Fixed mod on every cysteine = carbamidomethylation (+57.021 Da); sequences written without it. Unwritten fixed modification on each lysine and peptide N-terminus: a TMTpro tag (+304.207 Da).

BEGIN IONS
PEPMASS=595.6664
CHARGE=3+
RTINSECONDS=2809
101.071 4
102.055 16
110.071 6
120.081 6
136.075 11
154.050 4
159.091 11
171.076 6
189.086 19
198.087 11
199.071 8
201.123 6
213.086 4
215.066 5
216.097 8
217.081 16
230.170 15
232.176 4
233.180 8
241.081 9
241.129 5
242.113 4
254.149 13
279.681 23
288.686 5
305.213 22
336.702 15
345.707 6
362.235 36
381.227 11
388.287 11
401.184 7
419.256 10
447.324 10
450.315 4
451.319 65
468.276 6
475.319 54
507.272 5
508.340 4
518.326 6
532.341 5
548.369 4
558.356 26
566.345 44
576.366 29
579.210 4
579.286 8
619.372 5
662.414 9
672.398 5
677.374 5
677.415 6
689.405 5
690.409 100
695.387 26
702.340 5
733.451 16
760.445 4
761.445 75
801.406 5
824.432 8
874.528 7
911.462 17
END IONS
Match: GITNALSEEDK (prob. 99%)
Modified residues: only the fixed ones | Elemental formula: C64[13C]14H131N15[15N]4O27 | Precursor mass error: -2.2 ppm | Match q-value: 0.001 | From protein: Bifunctional glutamate/proline--tRNA ligase (EPRS1, P07814) | Protein positions: 1310-1320 | Observed mass: 1783.977 Da
Fragment matches: 102.055 imm(E), 189.086 internal SE-28, 198.087 internal TN-18, 199.071 internal SE-18, 201.123 internal LS, 216.097 internal TN, 217.081 internal SE, 305.213 intact tag, 362.235 b1, 447.324 a2, 451.319 y1, 475.319 b2, 548.369 a3, 558.356 b3-18, 566.345 y2, 576.366 b3, 662.414 a4, 672.398 b4-18, 677.374 y3-18, 690.409 b4, 695.387 y3, 733.451 a5, 761.445 b5, 824.432 y4, 874.528 b6, 911.462 y5

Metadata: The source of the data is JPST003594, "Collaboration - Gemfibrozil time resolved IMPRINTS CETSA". The specimen is from Homo sapiens. Sample details: strain: PC3; fraction: 7. Enzymatic digestion was performed using trypsin. Instrument = Q Exactive; fragmentation = HCD.